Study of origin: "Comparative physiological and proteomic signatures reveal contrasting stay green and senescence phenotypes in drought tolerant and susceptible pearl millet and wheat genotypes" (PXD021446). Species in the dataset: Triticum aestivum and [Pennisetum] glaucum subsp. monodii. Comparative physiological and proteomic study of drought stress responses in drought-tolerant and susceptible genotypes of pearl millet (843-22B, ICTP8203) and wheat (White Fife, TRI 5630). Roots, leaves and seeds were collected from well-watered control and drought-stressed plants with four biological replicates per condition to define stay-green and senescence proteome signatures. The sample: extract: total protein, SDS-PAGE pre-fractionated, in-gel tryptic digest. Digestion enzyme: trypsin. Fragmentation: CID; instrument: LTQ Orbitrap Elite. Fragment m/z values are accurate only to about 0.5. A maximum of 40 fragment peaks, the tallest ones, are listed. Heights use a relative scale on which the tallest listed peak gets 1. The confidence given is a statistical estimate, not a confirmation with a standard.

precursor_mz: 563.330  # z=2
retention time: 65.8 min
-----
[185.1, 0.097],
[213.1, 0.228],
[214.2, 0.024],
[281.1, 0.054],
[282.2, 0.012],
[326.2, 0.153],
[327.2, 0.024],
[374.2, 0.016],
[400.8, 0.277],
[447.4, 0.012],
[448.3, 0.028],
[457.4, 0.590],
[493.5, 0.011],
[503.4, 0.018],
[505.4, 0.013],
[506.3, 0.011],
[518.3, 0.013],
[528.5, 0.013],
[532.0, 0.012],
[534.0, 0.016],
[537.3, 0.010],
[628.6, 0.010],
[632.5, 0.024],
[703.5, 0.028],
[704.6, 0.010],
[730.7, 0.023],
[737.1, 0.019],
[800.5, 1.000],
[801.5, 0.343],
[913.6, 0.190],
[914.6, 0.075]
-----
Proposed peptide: VLLPAEEGAVK - 99%
Modifications: none; Molecular formula: C51H88N12O16; Monoisotopic mass: 1124.6441 Da; Intensity explained: 91%; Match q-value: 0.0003; Observed mass: 1124.645 Da; Residues the ladder does not order: V1-L2, E6-K11
What each peak is:
-----
[185.1, 0.097] "a2",
[213.1, 0.228] "b2",
[214.2, 0.024] "unknown",
[281.1, 0.054] "unknown",
[282.2, 0.012] "unknown",
[326.2, 0.153] "b3",
[327.2, 0.024] "unknown",
[374.2, 0.016] "unknown",
[400.8, 0.277] "y8 2+",
[447.4, 0.012] "unknown",
[448.3, 0.028] "y9-H2O 2+",
[457.4, 0.590] "y9 2+",
[493.5, 0.011] "unknown",
[503.4, 0.018] "unknown",
[505.4, 0.013] "unknown",
[506.3, 0.011] "unknown",
[518.3, 0.013] "unknown",
[528.5, 0.013] "unknown",
[532.0, 0.012] "unknown",
[534.0, 0.016] "unknown",
[537.3, 0.010] "unknown",
[628.6, 0.010] "unknown",
[632.5, 0.024] "y6",
[703.5, 0.028] "y7",
[704.6, 0.010] "y7 isotope",
[730.7, 0.023] "unknown",
[737.1, 0.019] "unknown",
[800.5, 1.000] "y8",
[801.5, 0.343] "y8 isotope",
[913.6, 0.190] "y9",
[914.6, 0.075] "y9 isotope"
-----